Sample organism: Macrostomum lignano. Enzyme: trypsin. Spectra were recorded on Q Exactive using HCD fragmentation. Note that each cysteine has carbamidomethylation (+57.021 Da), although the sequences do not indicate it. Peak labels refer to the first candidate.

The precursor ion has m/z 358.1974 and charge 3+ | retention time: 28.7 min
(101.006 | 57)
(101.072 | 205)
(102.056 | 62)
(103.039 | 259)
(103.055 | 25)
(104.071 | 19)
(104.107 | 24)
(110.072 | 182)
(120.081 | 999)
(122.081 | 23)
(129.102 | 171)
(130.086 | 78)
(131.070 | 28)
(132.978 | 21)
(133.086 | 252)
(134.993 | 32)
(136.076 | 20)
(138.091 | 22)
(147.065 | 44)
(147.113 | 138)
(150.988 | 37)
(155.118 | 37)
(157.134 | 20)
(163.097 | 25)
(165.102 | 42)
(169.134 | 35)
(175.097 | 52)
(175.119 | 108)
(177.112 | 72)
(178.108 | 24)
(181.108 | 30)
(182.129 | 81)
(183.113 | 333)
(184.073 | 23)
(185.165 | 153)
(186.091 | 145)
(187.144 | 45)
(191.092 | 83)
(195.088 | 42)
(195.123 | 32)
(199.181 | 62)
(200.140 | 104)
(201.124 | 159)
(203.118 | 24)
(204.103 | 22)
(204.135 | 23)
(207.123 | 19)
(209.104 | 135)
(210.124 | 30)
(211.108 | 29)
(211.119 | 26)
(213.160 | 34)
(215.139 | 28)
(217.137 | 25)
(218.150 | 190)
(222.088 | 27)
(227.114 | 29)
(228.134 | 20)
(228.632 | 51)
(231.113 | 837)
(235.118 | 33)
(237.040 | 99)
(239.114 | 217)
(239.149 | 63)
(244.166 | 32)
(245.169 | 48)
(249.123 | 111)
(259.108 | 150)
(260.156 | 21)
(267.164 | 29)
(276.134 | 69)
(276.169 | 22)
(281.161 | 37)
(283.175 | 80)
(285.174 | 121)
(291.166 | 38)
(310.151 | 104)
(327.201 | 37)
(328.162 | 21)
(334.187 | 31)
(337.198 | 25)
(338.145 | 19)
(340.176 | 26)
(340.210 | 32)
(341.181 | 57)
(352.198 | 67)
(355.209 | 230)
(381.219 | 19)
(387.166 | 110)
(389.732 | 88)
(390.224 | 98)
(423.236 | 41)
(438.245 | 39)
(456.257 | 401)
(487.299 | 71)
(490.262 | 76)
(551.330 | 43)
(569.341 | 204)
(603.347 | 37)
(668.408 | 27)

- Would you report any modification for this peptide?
  No, nothing to report.

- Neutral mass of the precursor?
  The neutral mass is 1071.570 Da, from (m/z − 1.00728) × 3.

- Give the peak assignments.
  {"y1 +K": 147.113, "y2 +A": 218.150, "y3 +H": 355.209, "y3++": 178.108, "y4 +T": 456.257, "y4++": 228.632, "y5 +L": 569.341, "y5++": 285.174, "y6 +V": 668.408, "y1-H2O": 129.102, "y1-NH3": 130.086, "y2-H2O": 200.140, "y2-NH3": 201.124, "y3-H2O": 337.198, "y4-H2O": 438.245, "y5-H2O": 551.330, "y5-H2O++": 276.169, "y7-H2O++": 389.732, "y7-NH3++": 390.224, "b2-H2O": 259.108, "b3-H2O": 387.166, "a1": 102.056, "a2": 249.123, "p-H2O+++": 352.198, "internal THA": 310.151, "internal LTHA": 423.236, "imm Q": 101.072, "imm H": 110.072, "imm F": 120.081}

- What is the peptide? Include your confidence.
  EFQVLTHAK
ID confidence: 0.99

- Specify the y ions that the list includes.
  y1, y2, y3, y4, y5 and y6.

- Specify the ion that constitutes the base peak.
  The peak at m/z 120.081 is imm F: the immonium ion of phenylalanine.

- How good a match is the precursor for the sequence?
  The calculated m/z is 358.1977, so the error is -0.9 ppm.